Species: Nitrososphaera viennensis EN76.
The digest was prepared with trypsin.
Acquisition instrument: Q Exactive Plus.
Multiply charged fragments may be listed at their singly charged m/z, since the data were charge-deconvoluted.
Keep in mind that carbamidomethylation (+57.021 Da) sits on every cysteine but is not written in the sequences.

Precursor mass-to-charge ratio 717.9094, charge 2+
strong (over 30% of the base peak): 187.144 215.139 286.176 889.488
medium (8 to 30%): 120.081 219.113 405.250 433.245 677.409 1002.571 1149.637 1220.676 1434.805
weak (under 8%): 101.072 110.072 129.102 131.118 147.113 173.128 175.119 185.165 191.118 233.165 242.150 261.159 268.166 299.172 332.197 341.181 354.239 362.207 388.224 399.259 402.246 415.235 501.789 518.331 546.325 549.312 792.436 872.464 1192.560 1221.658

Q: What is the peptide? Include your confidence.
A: TLAFLPDKFVQR (99%)

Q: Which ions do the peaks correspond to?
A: 889.49 [y7], 286.18 [b3], 187.14 [a2], 215.14 [b2], 1220.68 [y10], 677.41 [y5], 1002.57 [y8], 1434.81 [parent], 1149.64 [y9], 433.25 [b4], 219.11 [AF internal], 405.25 [a4], 120.08 [imm F], 415.24 [b4-H2O], 175.12 [y1], 332.20 [LAF internal], 233.17 [FL-CO internal], 191.12 [AF-CO internal], 792.44 [y6], 549.31 [y4], 341.18 [PDK internal], 261.16 [FL internal], 518.33 [a5], 101.07 [imm Q], 501.79 [y8++], 546.33 [b5], 268.17 [b3-H2O], 872.46 [y7-NH3], 402.25 [y3]

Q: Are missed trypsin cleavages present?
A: Uncut after K8; total 1.

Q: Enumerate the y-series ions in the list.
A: y1, y3, y4, y5, y6, y7, y8, y9 and y10.

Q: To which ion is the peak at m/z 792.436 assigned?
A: The m/z 792.436 peak is y6, meaning the last 6 residues (DKFVQR), charge 1+.

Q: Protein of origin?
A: Putative Transcriptional regulator (NVIE_014200, A0A060HK38), residues 100 to 111.